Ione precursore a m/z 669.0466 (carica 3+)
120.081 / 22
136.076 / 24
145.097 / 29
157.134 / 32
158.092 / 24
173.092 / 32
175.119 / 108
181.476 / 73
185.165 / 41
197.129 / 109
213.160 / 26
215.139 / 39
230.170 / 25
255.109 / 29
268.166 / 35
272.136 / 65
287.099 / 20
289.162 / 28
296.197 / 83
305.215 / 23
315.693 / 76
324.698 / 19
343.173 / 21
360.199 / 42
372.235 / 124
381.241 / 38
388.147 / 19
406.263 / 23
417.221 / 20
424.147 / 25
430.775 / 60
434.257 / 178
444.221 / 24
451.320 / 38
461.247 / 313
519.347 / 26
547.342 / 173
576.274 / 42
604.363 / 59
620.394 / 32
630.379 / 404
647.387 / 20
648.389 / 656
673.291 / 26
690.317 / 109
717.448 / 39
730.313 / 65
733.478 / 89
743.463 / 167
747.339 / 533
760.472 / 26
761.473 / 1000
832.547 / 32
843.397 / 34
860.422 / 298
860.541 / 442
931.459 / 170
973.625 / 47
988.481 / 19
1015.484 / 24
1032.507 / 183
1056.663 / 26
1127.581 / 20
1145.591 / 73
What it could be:
1. (+304.21)-ELTLVLTAIGNDTANR (confidence 0.99)
Modified residues: a TMTpro tag on the N-terminus
Calculated monoisotopic mass: 2004.1176 Da
Error: +0.2 ppm
Matched intensity: 87%
Bond coverage: 15 of 15
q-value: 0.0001
Observed mass: 2004.118 Da
Fragment annotation:
120.081 / 22 <?>
136.076 / 24 <?>
145.097 / 29 <int. TA-CO>
157.134 / 32 <?>
158.092 / 24 <y1-NH3>
173.092 / 32 <int. TA>
175.119 / 108 <y1>
181.476 / 73 <?>
185.165 / 41 <int. LV-CO>
197.129 / 109 <int. LT-H2O>
213.160 / 26 <int. LV>
215.139 / 39 <int. LT>
230.170 / 25 <?>
255.109 / 29 <?>
268.166 / 35 <?>
272.136 / 65 <y2-NH3>
287.099 / 20 <int. GND>
289.162 / 28 <y2>
296.197 / 83 <?>
305.215 / 23 <cleaved tag>
315.693 / 76 <?>
324.698 / 19 <?>
343.173 / 21 <y3-NH3>
360.199 / 42 <y3>
372.235 / 124 <?>
381.241 / 38 <?>
388.147 / 19 <int. GNDT>
406.263 / 23 <a1>
417.221 / 20 <?>
424.147 / 25 <?>
430.775 / 60 <?>
434.257 / 178 <b1>
444.221 / 24 <y4-NH3>
451.320 / 38 <?>
461.247 / 313 <y4>
519.347 / 26 <a2>
547.342 / 173 <b2>
576.274 / 42 <y5>
604.363 / 59 <?>
620.394 / 32 <a3>
630.379 / 404 <b3-H2O>
647.387 / 20 <?>
648.389 / 656 <b3>
673.291 / 26 <y6-NH3>
690.317 / 109 <y6>
717.448 / 39 <?>
730.313 / 65 <y7-NH3>
733.478 / 89 <a4>
743.463 / 167 <b4-H2O>
747.339 / 533 <y7>
760.472 / 26 <?>
761.473 / 1000 <b4>
832.547 / 32 <a5>
843.397 / 34 <y8-NH3>
860.422 / 298 <y8>
860.541 / 442 <b5>
931.459 / 170 <y9>
973.625 / 47 <b6>
988.481 / 19 <?>
1015.484 / 24 <y10-NH3>
1032.507 / 183 <y10>
1056.663 / 26 <b7-H2O>
1127.581 / 20 <y11-H2O>
1145.591 / 73 <y11>

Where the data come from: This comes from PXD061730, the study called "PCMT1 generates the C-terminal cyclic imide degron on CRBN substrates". Organisms in this study: Homo sapiens and Mus musculus. Digestion of the proteins employed trypsin. The peptide ions were fragmented by HCD; the mass spectrometer was Orbitrap Eclipse.